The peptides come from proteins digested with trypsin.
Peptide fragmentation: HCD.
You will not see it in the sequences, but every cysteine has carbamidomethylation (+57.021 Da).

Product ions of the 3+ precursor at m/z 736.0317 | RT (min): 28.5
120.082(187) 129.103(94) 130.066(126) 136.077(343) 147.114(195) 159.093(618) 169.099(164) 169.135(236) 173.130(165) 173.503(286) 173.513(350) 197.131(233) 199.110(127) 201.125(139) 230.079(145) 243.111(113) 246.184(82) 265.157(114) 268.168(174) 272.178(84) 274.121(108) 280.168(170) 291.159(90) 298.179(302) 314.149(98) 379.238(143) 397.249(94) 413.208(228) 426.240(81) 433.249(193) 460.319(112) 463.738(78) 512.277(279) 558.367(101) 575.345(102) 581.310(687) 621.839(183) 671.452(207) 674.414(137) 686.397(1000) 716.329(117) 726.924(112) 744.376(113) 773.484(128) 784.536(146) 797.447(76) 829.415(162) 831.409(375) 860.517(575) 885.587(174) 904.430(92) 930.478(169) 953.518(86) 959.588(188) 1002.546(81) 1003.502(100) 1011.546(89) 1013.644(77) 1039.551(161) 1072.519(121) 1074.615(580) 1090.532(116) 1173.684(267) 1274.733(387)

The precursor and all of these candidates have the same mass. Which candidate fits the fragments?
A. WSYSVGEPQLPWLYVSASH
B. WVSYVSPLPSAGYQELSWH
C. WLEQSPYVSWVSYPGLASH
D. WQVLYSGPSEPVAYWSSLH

Pick C, WLEQSPYVSWVSYPGLASH.

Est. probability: 99%
Marked peaks: 136.077 = imm. Y | 159.093 = imm. W | 243.111 = y2+ | 268.168 = int(PGL) | 272.178 = a2+ | 291.159 = y6++ | 314.149 = y3+ | 426.240 = int(PGLAS) | 581.310 = y6+ | 744.376 = y7+ | 831.409 = y8+ | 904.430 = b7+ | 930.478 = y9+ | 1003.502 = b8+ | 1072.519 = b9-H2O+ | 1090.532 = b9+